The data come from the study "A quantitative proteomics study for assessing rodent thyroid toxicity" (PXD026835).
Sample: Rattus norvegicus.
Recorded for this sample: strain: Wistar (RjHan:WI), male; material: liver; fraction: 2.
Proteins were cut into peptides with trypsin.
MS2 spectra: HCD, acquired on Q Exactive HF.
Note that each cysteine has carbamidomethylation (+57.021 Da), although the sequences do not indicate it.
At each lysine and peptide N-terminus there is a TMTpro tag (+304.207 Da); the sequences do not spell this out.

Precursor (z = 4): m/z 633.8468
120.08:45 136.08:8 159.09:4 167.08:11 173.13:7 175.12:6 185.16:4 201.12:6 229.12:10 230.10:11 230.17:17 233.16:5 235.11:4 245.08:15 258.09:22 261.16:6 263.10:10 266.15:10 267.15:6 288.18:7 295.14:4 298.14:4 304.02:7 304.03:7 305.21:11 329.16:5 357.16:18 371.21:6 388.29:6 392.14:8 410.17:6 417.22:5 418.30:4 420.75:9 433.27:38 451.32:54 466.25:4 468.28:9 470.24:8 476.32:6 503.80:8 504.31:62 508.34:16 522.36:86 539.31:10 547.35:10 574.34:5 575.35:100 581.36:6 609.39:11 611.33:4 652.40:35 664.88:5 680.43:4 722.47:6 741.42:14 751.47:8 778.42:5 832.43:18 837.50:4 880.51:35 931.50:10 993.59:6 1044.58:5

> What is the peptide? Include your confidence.
QAAPCVLFFDELDSIAK
Assignment confidence: very strong, 99%

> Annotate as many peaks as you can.
451.32 → y1
522.36 → y2
722.47 → y4
837.50 → y5
433.27 → b1
504.31 → b2
575.35 → b3
832.43 → b5
931.50 → b6
1044.58 → b7
476.32 → a2
547.35 → a3
173.13 → SI-CO internal
201.12 → SI internal
229.12 → LD internal
230.10 → PC-CO internal
233.16 → LF-CO internal
235.11 → FD-CO internal
245.08 → DE internal
258.09 → PC internal
261.16 → LF internal
263.10 → FD internal
267.15 → FF-CO internal
295.14 → FF internal
357.16 → PCV internal
392.14 → FDE internal
410.17 → FFD internal
470.24 → PCVL internal
120.08 → Imm-F
305.21 → cleaved tag

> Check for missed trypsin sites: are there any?
No missed sites.